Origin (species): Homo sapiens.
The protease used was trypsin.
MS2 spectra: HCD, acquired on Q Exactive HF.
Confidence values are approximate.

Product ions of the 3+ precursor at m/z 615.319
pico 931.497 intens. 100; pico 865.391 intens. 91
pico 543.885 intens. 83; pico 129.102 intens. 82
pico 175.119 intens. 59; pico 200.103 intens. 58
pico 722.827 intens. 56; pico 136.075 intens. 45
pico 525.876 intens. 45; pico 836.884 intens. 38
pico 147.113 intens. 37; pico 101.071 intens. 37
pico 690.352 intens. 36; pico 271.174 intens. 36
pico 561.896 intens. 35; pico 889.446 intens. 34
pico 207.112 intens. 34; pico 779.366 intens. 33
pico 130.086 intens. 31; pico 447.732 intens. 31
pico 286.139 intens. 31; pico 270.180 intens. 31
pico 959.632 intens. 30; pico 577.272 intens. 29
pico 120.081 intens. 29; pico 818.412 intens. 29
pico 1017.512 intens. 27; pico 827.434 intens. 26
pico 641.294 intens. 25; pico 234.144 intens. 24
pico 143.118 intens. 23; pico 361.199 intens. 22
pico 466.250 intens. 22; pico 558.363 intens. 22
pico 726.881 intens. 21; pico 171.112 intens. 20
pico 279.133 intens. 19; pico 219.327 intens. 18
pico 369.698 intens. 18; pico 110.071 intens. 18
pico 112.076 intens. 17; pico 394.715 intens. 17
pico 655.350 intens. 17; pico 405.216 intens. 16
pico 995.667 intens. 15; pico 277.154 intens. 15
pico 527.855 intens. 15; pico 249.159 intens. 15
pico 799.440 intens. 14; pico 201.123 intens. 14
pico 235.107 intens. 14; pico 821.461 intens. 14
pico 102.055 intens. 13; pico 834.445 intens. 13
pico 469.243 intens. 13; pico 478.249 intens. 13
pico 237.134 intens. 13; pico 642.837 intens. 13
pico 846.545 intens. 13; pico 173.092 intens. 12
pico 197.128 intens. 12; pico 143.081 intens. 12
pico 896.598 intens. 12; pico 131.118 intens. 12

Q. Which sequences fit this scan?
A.
1) AGRELQTAQAQLSEWR - 99%

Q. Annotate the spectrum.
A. 175.119 is y1; 101.071 is a2; 690.352 is y5; 889.446 is y7; 577.272 is y4; 818.412 is y6; 1017.512 is y8; 827.434 is b8; 361.199 is y2; 369.698 is b7-H2O 2+; 655.350 is b6; 405.216 is b8-H2O 2+; 799.440 is a8; 102.055 is immonium E; 469.243 is b9-H2O 2+; 478.249 is b9 2+

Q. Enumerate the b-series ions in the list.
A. b6, b8 and b9.

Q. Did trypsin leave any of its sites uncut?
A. missed=1; after R3.

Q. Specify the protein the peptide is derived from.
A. Myosin-14 (MYH14, Q7Z406), residues 1379 to 1394.